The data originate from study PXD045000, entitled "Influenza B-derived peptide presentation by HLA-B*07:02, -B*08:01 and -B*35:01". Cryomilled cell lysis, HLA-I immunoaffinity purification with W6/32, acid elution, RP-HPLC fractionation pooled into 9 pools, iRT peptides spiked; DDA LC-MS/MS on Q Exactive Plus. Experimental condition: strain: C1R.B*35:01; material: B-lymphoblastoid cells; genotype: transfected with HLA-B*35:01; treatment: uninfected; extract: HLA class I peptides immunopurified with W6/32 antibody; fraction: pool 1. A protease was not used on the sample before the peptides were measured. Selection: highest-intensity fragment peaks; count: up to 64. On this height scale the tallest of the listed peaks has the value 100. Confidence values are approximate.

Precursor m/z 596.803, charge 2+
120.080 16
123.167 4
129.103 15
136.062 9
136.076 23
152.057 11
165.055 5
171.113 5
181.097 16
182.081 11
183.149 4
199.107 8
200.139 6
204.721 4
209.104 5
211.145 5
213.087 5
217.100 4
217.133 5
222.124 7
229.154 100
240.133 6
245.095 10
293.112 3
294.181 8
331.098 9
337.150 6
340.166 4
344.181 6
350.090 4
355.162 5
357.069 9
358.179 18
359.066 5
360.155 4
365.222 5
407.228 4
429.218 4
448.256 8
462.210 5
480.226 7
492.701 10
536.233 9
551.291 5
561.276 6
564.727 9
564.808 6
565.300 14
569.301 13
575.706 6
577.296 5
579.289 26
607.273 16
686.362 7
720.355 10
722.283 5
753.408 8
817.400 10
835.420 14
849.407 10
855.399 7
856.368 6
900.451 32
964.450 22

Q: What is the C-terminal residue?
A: L/I, that is, leucine or isoleucine.

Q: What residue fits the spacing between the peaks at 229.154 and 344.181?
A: Observed 115.027, residue mass 115.027, matched to aspartate (D).

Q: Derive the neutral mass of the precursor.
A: 1191.591 Da, which is the difference m/z − 1.00728 multiplied by 2.

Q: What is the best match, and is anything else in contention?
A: M[Oxidation]PIAKEYDPL
Confidence in the match: very high, 99%

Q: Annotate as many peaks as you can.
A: 229.154: y2, 344.181: y3, 835.420: y7, 245.095: b2, 358.179: b3, 429.218: b4, 686.362: b6, 849.407: b7, 964.450: b8, 211.145: y2-H2O, 817.400: y7-H2O, 181.097: b2-CH4SO, 294.181: b3-CH4SO, 340.166: b3-H2O, 900.451: b8-CH4SO, 217.100: a2, 536.233: KEYD internal, 136.076: imm Y

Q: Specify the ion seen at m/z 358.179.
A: The ion observed at m/z 358.179 is b3. It represents the first 3 residues (MPI), charge 1+.

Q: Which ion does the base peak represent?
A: The peak at m/z 229.154 is the ion y2, which here means the last 2 residues (PL), charge 1+.

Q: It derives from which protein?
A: U11/U12 small nuclear ribonucleoprotein 35 kDa protein (SNRNP35, Q16560), residues 5 to 14.